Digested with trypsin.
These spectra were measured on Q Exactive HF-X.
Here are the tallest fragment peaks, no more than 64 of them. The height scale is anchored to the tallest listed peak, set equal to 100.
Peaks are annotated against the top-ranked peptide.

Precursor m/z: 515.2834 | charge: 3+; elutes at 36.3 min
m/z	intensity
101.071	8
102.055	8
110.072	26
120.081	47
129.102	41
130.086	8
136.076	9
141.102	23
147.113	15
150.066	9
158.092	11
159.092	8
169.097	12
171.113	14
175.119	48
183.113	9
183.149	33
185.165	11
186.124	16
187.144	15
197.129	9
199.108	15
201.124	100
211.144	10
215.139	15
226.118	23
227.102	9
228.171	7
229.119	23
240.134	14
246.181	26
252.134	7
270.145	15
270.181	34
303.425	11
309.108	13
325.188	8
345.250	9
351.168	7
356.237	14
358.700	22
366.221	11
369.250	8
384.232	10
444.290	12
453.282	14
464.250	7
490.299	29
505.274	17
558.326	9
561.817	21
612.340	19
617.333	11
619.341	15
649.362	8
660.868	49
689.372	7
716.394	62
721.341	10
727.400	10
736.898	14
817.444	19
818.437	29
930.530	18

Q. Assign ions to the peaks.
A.
ion	m/z
y1 +R	175.119
y4 +TLT	490.299
y5 +E	619.341
y6 +P	716.394
y6^2	358.700
y7 +T	817.444
y8 +L	930.530
y9^2 +K[Carbamidomethyl]	558.326
b2 +DL	229.119
b6	727.400
y1-NH3	158.092
y3-H2O^2	186.124
y11-H2O^2	649.362
a2	201.124
E immonium	102.055

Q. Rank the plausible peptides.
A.
1) DLEAK[Carbamidomethyl]LTPETLTR	85%
2) another sequence or form	15%